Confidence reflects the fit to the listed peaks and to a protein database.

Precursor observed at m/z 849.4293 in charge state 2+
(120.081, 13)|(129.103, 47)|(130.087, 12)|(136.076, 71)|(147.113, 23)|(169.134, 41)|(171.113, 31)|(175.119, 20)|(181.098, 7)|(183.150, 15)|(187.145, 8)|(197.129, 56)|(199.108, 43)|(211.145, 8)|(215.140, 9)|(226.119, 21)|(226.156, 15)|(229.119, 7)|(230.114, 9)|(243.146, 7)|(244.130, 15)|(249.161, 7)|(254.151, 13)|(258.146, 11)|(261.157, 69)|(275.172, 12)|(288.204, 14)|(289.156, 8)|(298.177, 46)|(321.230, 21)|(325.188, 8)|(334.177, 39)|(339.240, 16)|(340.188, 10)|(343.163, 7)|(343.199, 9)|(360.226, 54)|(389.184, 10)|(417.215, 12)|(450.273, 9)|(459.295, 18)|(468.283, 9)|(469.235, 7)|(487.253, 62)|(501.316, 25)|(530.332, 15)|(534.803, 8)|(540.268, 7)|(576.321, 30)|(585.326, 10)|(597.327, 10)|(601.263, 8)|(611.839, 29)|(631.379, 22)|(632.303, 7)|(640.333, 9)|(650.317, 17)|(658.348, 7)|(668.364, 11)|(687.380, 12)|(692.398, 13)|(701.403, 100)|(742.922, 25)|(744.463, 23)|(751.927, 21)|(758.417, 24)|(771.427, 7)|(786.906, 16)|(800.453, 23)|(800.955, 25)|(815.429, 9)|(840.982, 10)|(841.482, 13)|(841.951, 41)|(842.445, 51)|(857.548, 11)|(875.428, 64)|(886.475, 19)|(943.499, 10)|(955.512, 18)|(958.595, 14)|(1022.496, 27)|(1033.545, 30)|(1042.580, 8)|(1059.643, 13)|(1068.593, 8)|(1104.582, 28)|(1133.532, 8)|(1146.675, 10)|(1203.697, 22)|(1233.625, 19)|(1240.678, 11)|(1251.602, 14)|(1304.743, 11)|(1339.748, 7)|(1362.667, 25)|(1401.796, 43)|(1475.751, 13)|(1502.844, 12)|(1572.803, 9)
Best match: IGYLTQFPQYPDQK - 99%
PTMs: none
Elemental formula: C80H116N18O23
Precursor error: -1.2 ppm
Explained intensity: 24%
Cleavages seen: 9 of 13
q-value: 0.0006
Measured neutral mass: 1696.844 Da
Stretches of unproven order: I1-G2, T5-Q6, P8-Q9, P11-D12
Ions assigned: 136.08 imm Y | 875.43 y7 | 487.25 y4 | 129.10 y1-H2O | 334.18 b3 | 171.11 b2 | 1022.50 y8 | 147.11 y1 | 650.32 y5 | 1251.60 y10 | 120.08 imm F | 130.09 y1-NH3 | 275.17 y2 | 258.15 y2-NH3 | 389.18 PQY internal | 343.20 LTQ internal | 601.26 PQYPD internal | 325.19 LTQ-H2O internal | 1133.53 y9-NH3 | 632.30 y5-H2O
Probably co-isolated: VPTPTGSTTILTAVVNK, charge 2, m/z 849.98; its peaks: 197.13 b2 | 261.16 y2 | 298.18 b3 | 360.23 y3 | 459.30 y4 | 530.33 y5 | 631.38 y6 | 640.33 b7 | 744.46 y7 | 857.55 y8 | 955.51 b10 | 958.60 y9 | 1059.64 y10 | 1068.59 b11 | 1146.68 y11 | 1203.70 y12 | 1240.68 b13 | 1304.74 y13 | 1339.75 b14 | 1401.80 y14 | 1502.84 y15

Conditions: Recorded for this sample: organism: mouse cecal microbiota; treatment: 100% U-13C glucose labelling; medium: deoxygenated M9 medium with 0.3 g/L sodium thioglycolate; setting: anaerobic incubation. For digestion, trypsin was used. Fragmentation was carried out by HCD, with Orbitrap Fusion Lumos as the instrument.